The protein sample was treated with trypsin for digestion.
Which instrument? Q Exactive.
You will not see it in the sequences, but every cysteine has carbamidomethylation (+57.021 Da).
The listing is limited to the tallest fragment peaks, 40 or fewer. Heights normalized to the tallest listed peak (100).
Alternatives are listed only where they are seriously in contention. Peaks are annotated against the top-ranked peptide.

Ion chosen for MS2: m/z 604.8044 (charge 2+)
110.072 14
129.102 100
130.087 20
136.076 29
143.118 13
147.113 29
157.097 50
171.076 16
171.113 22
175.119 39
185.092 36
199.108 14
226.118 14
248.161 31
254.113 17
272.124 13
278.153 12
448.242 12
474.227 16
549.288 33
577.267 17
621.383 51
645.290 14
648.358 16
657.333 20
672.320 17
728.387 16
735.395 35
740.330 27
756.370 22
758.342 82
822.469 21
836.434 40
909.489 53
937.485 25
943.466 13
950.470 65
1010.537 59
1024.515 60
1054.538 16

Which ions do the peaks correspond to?
y1 147.11; y2 248.16; y4 448.24; y5 549.29; y6 648.36; y7 735.40; y8 836.43; y9 937.49; y10 1024.52; b2 185.09; b3 272.12; y1-H2O 129.10; y1-NH3 130.09; b3-H2O 254.11; a2 157.10

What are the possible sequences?
SPSTTSVTAETK
Match confidence: 99%

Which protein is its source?
Microtubule-associated protein futsch (LOC725131, A0A7M7SP15), residues 4032 to 4043.

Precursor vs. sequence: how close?
Computed m/z 604.8039, giving +0.9 ppm error.

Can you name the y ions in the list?
y1, y2, y4, y5, y6, y7, y8, y9 and y10.